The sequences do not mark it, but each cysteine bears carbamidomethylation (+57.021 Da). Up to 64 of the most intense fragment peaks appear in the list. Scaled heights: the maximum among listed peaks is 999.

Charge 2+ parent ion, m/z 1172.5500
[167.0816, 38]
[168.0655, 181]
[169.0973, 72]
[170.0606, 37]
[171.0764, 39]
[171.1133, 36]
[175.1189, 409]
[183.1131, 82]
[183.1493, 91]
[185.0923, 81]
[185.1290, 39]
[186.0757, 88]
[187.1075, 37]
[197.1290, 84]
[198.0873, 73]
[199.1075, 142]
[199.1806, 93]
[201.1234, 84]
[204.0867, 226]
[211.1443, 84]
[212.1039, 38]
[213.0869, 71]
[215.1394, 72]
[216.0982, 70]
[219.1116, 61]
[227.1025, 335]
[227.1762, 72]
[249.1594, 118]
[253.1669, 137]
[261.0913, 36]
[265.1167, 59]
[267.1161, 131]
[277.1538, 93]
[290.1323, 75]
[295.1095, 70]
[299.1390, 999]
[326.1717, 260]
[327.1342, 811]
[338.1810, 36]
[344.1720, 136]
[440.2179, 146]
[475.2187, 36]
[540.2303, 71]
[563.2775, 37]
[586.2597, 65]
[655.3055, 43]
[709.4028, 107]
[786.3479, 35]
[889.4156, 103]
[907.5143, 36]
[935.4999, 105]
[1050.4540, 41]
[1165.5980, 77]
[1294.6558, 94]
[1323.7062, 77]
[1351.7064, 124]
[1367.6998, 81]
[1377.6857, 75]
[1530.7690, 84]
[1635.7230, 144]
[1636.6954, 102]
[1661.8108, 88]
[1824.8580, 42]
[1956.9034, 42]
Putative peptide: YYILRPEVMETYMYMWR (prob. 0.99)
Monoisotopic mass: 2343.0890 Da | Intensity explained: 59% | Bond coverage: 9 of 16 | From protein: Mannosyl-oligosaccharide 1,2-alpha-mannosidase IA (MAN1A1, P33908) | Position in protein: 541-557 | Observed mass: 2343.085 Da
Fragment matches:
  299.14 a2
  327.13 b2
  175.12 y1
  227.10 int(PE)
  326.17 int(PEV)
  440.22 b3
  199.11 int(PE-CO)
  344.17 y2-NH3
  267.12 int(YM-CO)
  249.16 int(YI-CO)
  709.40 b5
  935.50 b7
  1294.66 b10
  277.15 int(YI)
  199.18 int(IL-CO)
  1165.60 b9
  1377.69 b11-H2O
  227.18 int(IL)
  295.11 int(YM)
  265.12 int(TY)
  655.31 y4
  1050.45 y7
  261.09 int(ME)
  786.35 y5

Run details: The sample is from Homo sapiens. Recorded for this sample: material: urinary exosomes. The enzyme used for digestion was trypsin. Fragmentation mode: HCD.